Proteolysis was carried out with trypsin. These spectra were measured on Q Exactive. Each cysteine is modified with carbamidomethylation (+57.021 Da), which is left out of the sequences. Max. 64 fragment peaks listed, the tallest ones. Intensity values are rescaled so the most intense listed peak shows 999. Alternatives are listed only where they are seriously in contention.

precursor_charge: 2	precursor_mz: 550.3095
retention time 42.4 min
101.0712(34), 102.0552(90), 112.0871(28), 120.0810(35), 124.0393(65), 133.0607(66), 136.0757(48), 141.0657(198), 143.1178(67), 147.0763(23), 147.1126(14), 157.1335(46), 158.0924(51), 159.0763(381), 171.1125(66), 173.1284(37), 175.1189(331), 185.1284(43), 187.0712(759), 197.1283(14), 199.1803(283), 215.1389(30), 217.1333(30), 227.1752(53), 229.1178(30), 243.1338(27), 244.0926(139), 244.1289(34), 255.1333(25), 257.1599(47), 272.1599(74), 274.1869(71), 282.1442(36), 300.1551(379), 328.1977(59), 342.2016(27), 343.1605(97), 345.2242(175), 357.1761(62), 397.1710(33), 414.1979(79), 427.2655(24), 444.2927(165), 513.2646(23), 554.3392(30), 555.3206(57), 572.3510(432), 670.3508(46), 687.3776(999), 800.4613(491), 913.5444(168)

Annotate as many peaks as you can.
175.1189 -> y1 +R | 274.1869 -> y2 +V | 345.2242 -> y3 +A | 444.2927 -> y4 +V | 572.3510 -> y5 +Q | 687.3776 -> y6 +D | 800.4613 -> y7 +I | 913.5444 -> y8 +L | 187.0712 -> b2 +GE | 300.1551 -> b3 +L | 158.0924 -> y1-NH3 | 257.1599 -> y2-NH3 | 328.1977 -> y3-NH3 | 427.2655 -> y4-NH3 | 555.3206 -> y5-NH3 | 670.3508 -> y6-NH3 | 282.1442 -> b3-H2O | 159.0763 -> a2 | 272.1599 -> a3 | 143.1178 -> int VA-CO | 171.1125 -> int VA | 199.1803 -> int LI-CO | 215.1389 -> int EL-CO | 227.1752 -> int LI | 229.1178 -> int ID | 243.1338 -> int EL | 244.0926 -> int DQ | 342.2016 -> int LID | 343.1605 -> int DQV | 357.1761 -> int IDQ | 414.1979 -> int DQVA | 101.0712 -> imm(Q) | 102.0552 -> imm(E) | 112.0871 -> imm(R-NH3)

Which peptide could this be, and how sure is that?
GELIDQVAVR, probability 99%

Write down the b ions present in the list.
b2 and b3.